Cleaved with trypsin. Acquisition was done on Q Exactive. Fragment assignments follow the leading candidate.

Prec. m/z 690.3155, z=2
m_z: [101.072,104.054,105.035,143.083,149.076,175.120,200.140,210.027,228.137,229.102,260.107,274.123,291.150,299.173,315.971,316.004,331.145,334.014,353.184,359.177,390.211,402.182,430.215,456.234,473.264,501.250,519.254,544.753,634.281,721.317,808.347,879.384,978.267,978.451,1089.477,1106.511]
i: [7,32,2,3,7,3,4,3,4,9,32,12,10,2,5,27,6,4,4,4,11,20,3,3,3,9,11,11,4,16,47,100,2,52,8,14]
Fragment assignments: y1 +R (175.120), y4 +GSA (390.211), y5 +E (519.254), y6 +D (634.281), y7 +S (721.317), y8 +S (808.347), y9 +A (879.384), y10 +V (978.451), y11 +Q (1106.511), b2 +AA (143.083), b3 +M (274.123), b4 +Q (402.182), b5 +V (501.250), y11-NH3 (1089.477), y11-H2O++ (544.753), internal-QV-CO (200.140), internal-QV (228.137), internal-MQ (260.107), internal-QVA (299.173), internal-AMQ (331.145), internal-MQV (359.177), internal-AMQV (430.215), Q immonium (101.072), M immonium (104.054)
Best match: AAMQVASSDEGSAR
P(correct): 0.99
Modified residues: none | Elemental formula: C53H90N18O23S | Precursor mass error: +1.3 ppm | Bonds covered: 10 of 13 | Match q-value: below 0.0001 | Precursor neutral mass: 1378.616 Da | Order not fixed by the main ion series: G11-A13